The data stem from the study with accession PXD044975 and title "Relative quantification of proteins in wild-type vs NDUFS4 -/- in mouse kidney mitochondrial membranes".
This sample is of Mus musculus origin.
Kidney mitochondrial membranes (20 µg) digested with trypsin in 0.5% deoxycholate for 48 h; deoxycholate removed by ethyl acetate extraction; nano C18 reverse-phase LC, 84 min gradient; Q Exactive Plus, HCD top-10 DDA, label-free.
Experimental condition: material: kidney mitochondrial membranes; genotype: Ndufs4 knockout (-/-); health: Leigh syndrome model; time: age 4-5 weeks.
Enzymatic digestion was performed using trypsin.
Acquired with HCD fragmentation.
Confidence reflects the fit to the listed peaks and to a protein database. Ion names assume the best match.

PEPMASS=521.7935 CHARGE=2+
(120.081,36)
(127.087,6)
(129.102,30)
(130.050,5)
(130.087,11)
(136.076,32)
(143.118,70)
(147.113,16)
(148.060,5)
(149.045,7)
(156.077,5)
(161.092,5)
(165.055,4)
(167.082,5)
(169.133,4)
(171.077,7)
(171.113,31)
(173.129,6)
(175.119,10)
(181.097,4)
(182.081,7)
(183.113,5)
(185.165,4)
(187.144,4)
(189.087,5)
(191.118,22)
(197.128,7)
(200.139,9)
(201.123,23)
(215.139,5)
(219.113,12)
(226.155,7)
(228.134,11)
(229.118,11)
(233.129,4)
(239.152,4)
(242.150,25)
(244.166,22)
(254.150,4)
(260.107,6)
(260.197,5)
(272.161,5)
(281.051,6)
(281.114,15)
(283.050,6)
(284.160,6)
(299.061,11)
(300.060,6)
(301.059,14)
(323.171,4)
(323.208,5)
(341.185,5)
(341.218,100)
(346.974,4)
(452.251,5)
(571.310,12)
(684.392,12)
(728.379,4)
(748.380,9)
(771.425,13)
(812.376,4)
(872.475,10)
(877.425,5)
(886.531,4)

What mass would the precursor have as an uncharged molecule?
1041.572 Da, where the mass equals 2 times (m/z − 1.00728).

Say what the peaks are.
y1-H2O	129.102
y1-NH3	130.087
a2	143.118
y1	147.113
int(TS-CO)	161.092
int(TS-H2O)	171.077
b2	171.113
int(SL-CO)	173.129
int(SL-H2O)	183.113
int(LT-CO)	187.144
int(TS)	189.087
int(LT-H2O)	197.128
int(SL)	201.123
int(LT)	215.139
y2-H2O	226.155
y2	244.166
b3-H2O	254.150
b3	272.161
y3-H2O	323.208
b4-H2O	341.185
y3	341.218
y4-H2O	452.251
y5	571.310
y6	684.392
y7	771.425
y8	872.475

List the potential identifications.
1) GLTSLTEPPK, probability 0.99

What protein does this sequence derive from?
NADH dehydrogenase [ubiquinone] flavoprotein 2, mitochondrial (Ndufv2, Q9D6J6), residues 229 to 238.

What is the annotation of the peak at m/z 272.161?
At m/z 272.161: b3, corresponding to the first 3 residues (GLT), charge 1+.

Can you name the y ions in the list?
y1, y2, y3, y5, y6, y7 and y8.

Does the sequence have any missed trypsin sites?
None present.